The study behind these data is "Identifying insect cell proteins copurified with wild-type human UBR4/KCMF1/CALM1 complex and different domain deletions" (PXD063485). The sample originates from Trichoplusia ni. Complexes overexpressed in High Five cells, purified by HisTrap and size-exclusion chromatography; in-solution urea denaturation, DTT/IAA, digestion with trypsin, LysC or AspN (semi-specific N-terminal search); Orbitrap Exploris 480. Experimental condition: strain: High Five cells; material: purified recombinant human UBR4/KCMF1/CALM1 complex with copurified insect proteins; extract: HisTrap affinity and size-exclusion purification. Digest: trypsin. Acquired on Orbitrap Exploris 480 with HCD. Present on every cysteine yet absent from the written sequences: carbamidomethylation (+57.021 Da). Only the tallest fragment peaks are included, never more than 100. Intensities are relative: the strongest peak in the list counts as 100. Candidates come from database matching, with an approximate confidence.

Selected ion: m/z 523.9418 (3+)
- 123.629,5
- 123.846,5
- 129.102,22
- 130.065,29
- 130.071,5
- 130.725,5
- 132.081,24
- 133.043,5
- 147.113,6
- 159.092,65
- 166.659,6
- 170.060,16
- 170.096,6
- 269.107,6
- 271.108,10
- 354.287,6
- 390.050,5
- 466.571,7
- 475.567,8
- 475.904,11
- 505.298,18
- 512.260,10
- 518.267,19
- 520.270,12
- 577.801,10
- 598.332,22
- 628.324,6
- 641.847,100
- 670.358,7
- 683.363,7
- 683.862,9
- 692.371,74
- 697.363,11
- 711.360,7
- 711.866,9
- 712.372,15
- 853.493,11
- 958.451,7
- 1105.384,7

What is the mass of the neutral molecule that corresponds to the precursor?
The expression (m/z − 1.00728) × 3 evaluates to 1568.804 Da.

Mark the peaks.
y(1) at 147.113, y(7) at 853.493, y(8)^2 at 505.298, y(10)^2 at 598.332, y(11)^2 at 641.847, y(12)^2 at 692.371, y(1)-H2O at 129.102, y(12)-H2O^2 at 683.363, y(12)-NH3^2 at 683.862, prec-NH3^3 at 518.267, imm W at 159.092

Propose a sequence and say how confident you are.
#1 WTSADRPEQVRPK - 0.99

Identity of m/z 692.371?
The ion y(12)^2 accounts for m/z 692.371: the last 12 residues (TSADRPEQVRPK), charge 2+.